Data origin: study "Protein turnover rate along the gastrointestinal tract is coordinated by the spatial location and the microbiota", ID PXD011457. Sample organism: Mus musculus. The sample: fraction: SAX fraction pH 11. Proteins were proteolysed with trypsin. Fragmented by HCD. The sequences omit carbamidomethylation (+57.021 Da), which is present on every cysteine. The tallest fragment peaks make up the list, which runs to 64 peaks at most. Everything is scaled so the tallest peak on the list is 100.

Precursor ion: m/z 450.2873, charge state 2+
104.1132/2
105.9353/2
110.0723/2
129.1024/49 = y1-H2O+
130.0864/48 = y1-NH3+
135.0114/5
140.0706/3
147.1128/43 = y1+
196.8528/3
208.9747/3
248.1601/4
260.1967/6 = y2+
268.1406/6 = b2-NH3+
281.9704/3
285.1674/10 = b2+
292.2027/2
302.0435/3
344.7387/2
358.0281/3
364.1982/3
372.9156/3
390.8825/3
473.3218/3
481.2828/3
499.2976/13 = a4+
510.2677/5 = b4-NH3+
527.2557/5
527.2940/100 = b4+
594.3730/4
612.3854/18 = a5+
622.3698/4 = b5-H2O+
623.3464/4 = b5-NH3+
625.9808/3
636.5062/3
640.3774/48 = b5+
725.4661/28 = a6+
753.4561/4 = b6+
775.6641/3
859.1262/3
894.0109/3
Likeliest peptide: QRLEILK (0.80); alternatively QRLELLK (0.05)
These differ only by I and L, which have the same mass.